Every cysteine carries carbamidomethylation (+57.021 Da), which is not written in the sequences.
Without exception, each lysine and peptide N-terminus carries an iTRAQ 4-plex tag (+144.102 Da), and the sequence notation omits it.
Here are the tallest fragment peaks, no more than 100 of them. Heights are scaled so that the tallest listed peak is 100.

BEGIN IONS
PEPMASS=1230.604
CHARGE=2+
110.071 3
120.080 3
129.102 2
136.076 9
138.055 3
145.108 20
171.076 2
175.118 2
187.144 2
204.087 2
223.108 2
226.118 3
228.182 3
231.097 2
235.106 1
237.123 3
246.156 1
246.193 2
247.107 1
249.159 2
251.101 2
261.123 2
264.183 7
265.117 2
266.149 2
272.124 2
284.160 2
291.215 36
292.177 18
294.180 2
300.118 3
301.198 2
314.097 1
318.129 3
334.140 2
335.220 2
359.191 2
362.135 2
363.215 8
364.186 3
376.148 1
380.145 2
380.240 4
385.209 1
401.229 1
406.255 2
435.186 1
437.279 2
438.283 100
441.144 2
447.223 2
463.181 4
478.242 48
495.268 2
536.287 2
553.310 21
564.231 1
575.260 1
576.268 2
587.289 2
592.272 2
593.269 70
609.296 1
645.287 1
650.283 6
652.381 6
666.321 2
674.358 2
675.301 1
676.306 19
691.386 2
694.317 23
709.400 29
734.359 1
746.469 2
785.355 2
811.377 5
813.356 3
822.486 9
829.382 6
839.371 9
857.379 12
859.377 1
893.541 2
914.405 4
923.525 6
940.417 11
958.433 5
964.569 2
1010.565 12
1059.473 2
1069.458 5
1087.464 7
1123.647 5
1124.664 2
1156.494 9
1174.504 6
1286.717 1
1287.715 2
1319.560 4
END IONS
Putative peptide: FADDTYTESYISTIGVDFK, 99%
Modifications: only the fixed ones; Formula: C107[13C]6H166N22[15N]2O37; Calculated monoisotopic mass: 2459.1988 Da; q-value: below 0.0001; Precursor neutral mass: 2459.193 Da
Ions assigned: {"120.080": "imm F", "136.076": "imm Y", "145.108": "whole tag", "223.108": "SY-CO internal", "231.097": "TE internal", "237.123": "TY-CO internal", "247.107": "TY-H2O internal", "251.101": "SY internal", "264.183": "a1", "265.117": "TY internal", "272.124": "GVD internal", "291.215": "y1", "292.177": "b1", "300.118": "TES-H2O internal", "318.129": "TES internal", "335.220": "a2", "359.191": "STIG internal", "362.135": "DTY-H2O internal", "363.215": "b2", "364.186": "SYI internal", "380.145": "DTY internal", "385.209": "IGVD internal", "438.283": "y2", "478.242": "b3", "536.287": "y3-NH3", "553.310": "y3", "575.260": "b4-H2O", "593.269": "b4", "652.381": "y4", "666.321": "a5", "676.306": "b5-H2O", "691.386": "y5-H2O", "694.317": "b5", "709.400": "y5", "822.486": "y6", "829.382": "a6", "839.371": "b6-H2O", "857.379": "b6", "923.525": "y7", "940.417": "b7-H2O", "958.433": "b7", "1010.565": "y8", "1059.473": "a8", "1069.458": "b8-H2O", "1087.464": "b8", "1123.647": "y9", "1156.494": "b9-H2O", "1174.504": "b9", "1286.717": "y10", "1287.715": "y10 isotope", "1319.560": "b10-H2O"}

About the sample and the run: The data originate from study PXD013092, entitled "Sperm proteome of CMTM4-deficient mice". Taxonomy: Mus musculus. Sample details: material: sperm; itraq mix: Cmtm4 knockout and wild type. Proteins were digested with trypsin. Source instrument: Q Exactive.